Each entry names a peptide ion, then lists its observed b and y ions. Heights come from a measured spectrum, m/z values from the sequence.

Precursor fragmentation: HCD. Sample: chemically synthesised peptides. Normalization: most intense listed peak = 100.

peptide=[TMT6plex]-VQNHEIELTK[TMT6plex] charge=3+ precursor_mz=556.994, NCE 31
mz 419.224 intens 100 "b5^2"; mz 540.288 intens 45 "b7^2"; mz 719.450 intens 42 "y4"; mz 354.703 intens 37 "b4^2"; mz 477.323 intens 35 "y2"; mz 832.534 intens 30 "y5"; mz 475.766 intens 28 "b6^2"; mz 590.407 intens 27 "y3"
mz 571.340 intens 17 "b3"; mz 376.276 intens 13 "y1"; mz 596.830 intens 7 "b8^2"; mz 708.399 intens 6 "b4"; mz 961.577 intens 6 "y6"; mz 837.442 intens 5 "b5"; mz 457.297 intens 3 "b2"

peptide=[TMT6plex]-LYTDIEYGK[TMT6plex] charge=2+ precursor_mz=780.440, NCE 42
mz 343.254 intens 100 "b1"; mz 722.392 intens 83 "b4"; mz 433.297 intens 42 "y2"; mz 596.361 intens 37 "y3"; mz 506.318 intens 32 "b2"; mz 376.276 intens 27 "y1"; mz 725.403 intens 17 "y4"; mz 964.519 intens 15 "b6"
mz 838.487 intens 14 "y5"; mz 835.476 intens 11 "b5"; mz 607.365 intens 9 "b3"; mz 953.514 intens 4 "y6"; mz 1054.562 intens 4 "y7"; mz 1217.625 intens 4 "y8"; mz 1127.582 intens 2 "b7"

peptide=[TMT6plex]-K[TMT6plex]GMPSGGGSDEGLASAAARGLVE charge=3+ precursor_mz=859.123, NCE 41
mz 666.853 intens 100 "b10^2"; mz 759.885 intens 72 "b12^2"; mz 388.249 intens 48 "b3^2"; mz 944.516 intens 46 "y10"; mz 873.479 intens 43 "y9"; mz 731.374 intens 32 "b11^2"; mz 322.728 intens 31 "b2^2"; mz 775.490 intens 29 "b3"
mz 1114.621 intens 27 "y12"; mz 587.428 intens 23 "b1"; mz 1243.664 intens 22 "y13"; mz 565.823 intens 21 "b8^2"; mz 480.291 intens 20 "b5^2"; mz 715.410 intens 18 "y7"; mz 786.447 intens 18 "y8"; mz 816.427 intens 18 "b13^2"
mz 537.312 intens 14 "b7^2"; mz 508.802 intens 12 "b6^2"; mz 294.218 intens 10 "b1^2"; mz 609.339 intens 10 "b9^2"; mz 1057.600 intens 10 "y11"; mz 148.060 intens 8 "y1"; mz 851.945 intens 8 "b14^2"; mz 247.129 intens 6 "y2"
mz 436.775 intens 6 "b4^2"; mz 895.461 intens 6 "b15^2"; mz 1332.698 intens 6 "b10"; mz 573.336 intens 5 "y5"; mz 1358.691 intens 5 "y14"; mz 1016.596 intens 4 "b6"; mz 1800.872 intens 4 "y20"; mz 1073.618 intens 3 "b7"
mz 1616.787 intens 3 "y18"

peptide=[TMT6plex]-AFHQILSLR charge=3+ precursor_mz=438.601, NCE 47
mz 301.207 intens 100 "b1"; mz 448.276 intens 74 "b2"; mz 175.119 intens 38 "y1"; mz 488.319 intens 20 "y4"; mz 375.235 intens 13 "y3"; mz 585.335 intens 13 "b3"; mz 601.403 intens 7 "y5"; mz 288.203 intens 5 "y2"
mz 293.171 intens 5 "b3^2"; mz 357.200 intens 4 "b4^2"; mz 729.462 intens 2 "y6"; mz 365.235 intens 1 "y6^2"

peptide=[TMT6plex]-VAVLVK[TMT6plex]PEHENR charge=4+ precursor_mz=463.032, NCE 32
mz 534.881 intens 100 "b6^2"; mz 499.344 intens 88 "b3"; mz 781.359 intens 68 "y6"; mz 612.428 intens 63 "b4"; mz 569.812 intens 54 "y7^2"; mz 391.183 intens 45 "y6^2"; mz 400.276 intens 43 "b2"; mz 555.263 intens 36 "y4"
mz 619.346 intens 32 "y8^2"; mz 278.135 intens 17 "y4^2"; mz 418.204 intens 16 "y3"; mz 675.888 intens 16 "y9^2"; mz 647.929 intens 15 "b8^2"; mz 289.162 intens 14 "y2"; mz 684.306 intens 14 "y5"; mz 329.239 intens 8 "b1"
mz 175.119 intens 7 "y1"; mz 380.210 intens 6 "y7^3"; mz 711.497 intens 5 "b5"; mz 450.928 intens 3 "y9^3"; mz 477.974 intens 2 "b9^3"; mz 760.941 intens 2 "y11^2"; mz 342.657 intens 1 "y5^2"

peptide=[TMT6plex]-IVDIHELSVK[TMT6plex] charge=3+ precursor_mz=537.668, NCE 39
mz 557.350 intens 100 "b3"; mz 670.434 intens 64 "b4"; mz 562.376 intens 47 "y3"; mz 404.250 intens 38 "b5^2"; mz 675.460 intens 37 "y4"; mz 468.771 intens 31 "b6^2"; mz 376.276 intens 30 "y1"; mz 804.503 intens 23 "y5"
mz 475.344 intens 17 "y2"; mz 471.285 intens 9 "y6^2"; mz 343.254 intens 7 "b1"; mz 442.323 intens 5 "b2"; mz 525.313 intens 3 "b7^2"; mz 807.493 intens 3 "b5"; mz 527.827 intens 2 "y7^2"; mz 568.829 intens 2 "b8^2"
mz 941.562 intens 1 "y6"